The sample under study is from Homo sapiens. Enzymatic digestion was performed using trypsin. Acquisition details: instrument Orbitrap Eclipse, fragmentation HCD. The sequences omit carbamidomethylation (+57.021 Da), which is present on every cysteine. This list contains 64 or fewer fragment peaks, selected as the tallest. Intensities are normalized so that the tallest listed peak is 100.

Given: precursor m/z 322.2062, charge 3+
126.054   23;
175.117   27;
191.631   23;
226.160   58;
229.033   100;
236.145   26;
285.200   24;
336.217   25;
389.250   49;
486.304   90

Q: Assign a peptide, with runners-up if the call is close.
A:
  RKPPPLTR (confidence 0.99)

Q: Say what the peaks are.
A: 486.304 y4+; 389.250 y3+; 175.117 y1+; 336.217 b6-H2O++; 285.200 b2+; 191.631 b3++

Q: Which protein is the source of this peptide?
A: Dapper homolog 3 (DACT3, Q96B18), residues 377 to 384.

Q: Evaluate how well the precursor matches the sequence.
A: That is an error of -1.0 ppm, since the calculated m/z is 322.2065.

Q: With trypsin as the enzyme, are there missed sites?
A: 1, C-terminal to R1.